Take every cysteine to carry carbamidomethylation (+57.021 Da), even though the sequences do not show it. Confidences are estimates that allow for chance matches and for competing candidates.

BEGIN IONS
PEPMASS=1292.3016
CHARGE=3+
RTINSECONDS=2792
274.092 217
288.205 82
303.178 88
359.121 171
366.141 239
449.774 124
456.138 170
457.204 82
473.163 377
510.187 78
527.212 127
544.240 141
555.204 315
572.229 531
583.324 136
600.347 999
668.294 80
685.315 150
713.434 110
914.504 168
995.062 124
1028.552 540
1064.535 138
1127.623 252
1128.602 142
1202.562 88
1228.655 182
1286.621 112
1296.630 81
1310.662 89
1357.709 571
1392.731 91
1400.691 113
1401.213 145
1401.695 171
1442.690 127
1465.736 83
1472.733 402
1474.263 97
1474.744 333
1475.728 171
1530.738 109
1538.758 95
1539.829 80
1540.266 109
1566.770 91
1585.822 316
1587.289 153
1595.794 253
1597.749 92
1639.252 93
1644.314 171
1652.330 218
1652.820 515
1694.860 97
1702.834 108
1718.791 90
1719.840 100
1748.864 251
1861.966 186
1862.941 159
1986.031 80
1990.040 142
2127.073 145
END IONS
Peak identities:
288.205 y2
359.121 b3
456.138 b4-NH3
457.204 NENV internal
473.163 b4
544.240 a5
555.204 b5-NH3
572.229 b5
583.324 y5-NH3
600.347 y5
668.294 b6-NH3
685.315 b6
713.434 y6
914.504 y8
1028.552 y9
1127.623 y10
1228.655 y11
1286.621 precursor-NH3+++
1357.709 y12
1400.691 y24++
1465.736 y25-NH3++
1472.733 y13
1474.263 y25++
1538.758 y26++
1585.822 y14
1587.289 y27-NH3++
1595.794 y27++
1652.330 y28++
1652.820 y28++ iso1
1748.864 y15
1861.966 y16
1990.040 y17
2127.073 y18
Assignment: DNENVINEFSSELEKHQLYIDETVNSNIPTNLR (99%)
Theoretical neutral mass: 3873.8657 Da; Backbone bonds with an ion: 21 of 32; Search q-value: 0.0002; Observed mass: 3873.883 Da; Order taken from the database: D1-E3, S10-K15, S26-N27, P29-N31, L32-R33

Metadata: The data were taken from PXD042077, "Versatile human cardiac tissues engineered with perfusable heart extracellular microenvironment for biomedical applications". The sample analysed here came from Sus scrofa domesticus. Sample details: material: decellularized heart extracellular matrix hydrogel. Proteolysis: trypsin. For these measurements the instrument was Q Exactive HF and fragmentation was done by HCD.